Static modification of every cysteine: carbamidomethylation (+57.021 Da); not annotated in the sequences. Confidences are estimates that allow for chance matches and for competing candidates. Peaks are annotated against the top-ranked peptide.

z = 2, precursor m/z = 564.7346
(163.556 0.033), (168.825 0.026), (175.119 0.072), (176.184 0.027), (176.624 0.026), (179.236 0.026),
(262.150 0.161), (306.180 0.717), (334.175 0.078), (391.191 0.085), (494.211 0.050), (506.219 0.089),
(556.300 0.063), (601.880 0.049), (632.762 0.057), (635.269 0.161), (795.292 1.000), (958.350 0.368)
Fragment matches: 175.119 -> y1 | 262.150 -> y2 | 391.191 -> y3 | 506.219 -> y4 | 635.269 -> y5 | 795.292 -> y6 | 958.350 -> y7 | 334.175 -> b2 | 494.211 -> b3 | 306.180 -> a2
Sequences that fit:
- (ac)-KYCEDESR [high]
Chemical formula: C45H69N13O19S | Precursor error: -0.6 ppm | Share of listed intensity explained: 90% | Taxon: Homo sapiens

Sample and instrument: The sample was prepared from Homo sapiens. The protease used was trypsin. Precursors were fragmented using HCD.